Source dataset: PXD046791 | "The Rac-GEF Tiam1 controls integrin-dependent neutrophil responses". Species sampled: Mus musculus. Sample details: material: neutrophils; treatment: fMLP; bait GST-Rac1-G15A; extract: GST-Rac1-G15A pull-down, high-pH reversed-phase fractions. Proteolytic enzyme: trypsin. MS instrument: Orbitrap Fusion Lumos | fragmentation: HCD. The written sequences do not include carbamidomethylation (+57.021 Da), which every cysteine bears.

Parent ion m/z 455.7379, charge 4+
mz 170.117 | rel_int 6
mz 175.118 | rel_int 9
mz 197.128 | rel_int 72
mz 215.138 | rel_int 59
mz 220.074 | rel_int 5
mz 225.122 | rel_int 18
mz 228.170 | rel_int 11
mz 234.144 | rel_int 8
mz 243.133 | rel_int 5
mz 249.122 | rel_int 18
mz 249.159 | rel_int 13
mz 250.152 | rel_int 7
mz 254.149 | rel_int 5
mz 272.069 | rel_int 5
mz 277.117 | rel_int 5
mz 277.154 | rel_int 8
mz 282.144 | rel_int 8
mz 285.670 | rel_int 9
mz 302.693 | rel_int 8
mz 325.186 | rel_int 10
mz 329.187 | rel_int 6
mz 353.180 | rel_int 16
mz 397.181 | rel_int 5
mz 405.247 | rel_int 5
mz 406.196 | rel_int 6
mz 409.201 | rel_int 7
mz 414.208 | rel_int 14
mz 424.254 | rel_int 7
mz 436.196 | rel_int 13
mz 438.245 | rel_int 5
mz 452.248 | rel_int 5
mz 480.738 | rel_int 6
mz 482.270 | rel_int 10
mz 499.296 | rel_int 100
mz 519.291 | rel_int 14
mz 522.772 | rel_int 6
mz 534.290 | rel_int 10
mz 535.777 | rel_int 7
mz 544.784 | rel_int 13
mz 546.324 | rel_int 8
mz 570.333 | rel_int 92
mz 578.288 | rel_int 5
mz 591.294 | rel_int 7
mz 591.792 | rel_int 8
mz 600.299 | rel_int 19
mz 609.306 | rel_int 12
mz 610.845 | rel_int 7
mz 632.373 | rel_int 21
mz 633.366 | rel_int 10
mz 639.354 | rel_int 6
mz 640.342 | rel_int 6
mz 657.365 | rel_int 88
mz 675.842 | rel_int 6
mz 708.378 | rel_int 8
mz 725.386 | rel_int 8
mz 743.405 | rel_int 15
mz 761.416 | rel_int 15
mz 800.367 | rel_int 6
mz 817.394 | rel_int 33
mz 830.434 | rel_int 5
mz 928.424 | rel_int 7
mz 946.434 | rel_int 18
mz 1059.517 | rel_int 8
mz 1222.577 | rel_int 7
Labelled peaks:
m/z 175.118: y1 +R
m/z 499.296: y4 +LT(-18.01)Q
m/z 250.152: y4(2+)
m/z 570.333: y5 +A
m/z 285.670: y5(2+)
m/z 657.365: y6 +S
m/z 329.187: y6(2+)
m/z 817.394: y7 +C
m/z 409.201: y7(2+)
m/z 946.434: y8 +E
m/z 1059.517: y9 +L
m/z 1222.577: y10 +Y
m/z 675.842: y11(2+) +K
m/z 243.133: b2 +EI
m/z 761.416: b7
m/z 482.270: y4-17
m/z 277.154: y5-17(2+)
m/z 639.354: y6-18
m/z 640.342: y6-17
m/z 800.367: y7-17
m/z 928.424: y8-18
m/z 225.122: b2-18
m/z 282.144: b3-18
m/z 353.180: b4-18
m/z 452.248: b5-18
m/z 743.405: b7-18
m/z 215.138: a2
m/z 197.128: int(LT(-18.01))
m/z 228.170: int(VK)
m/z 325.186: int(LT(-18.01)Q)
m/z 405.247: int(KYL)
m/z 406.196: int(YLE)
m/z 534.290: int(KYLE)
First choice: EIGAVKYLECSALT(-18.01)QR, probability 85%
Modified residues: dehydration on T14; Formula: C79H130N22O25S; Theoretical neutral mass: 1818.9298 Da; Species: Mus musculus; Observed mass: 1818.922 Da; Residues whose order the peaks leave open: E1-I2, G3-V5, L13-Q15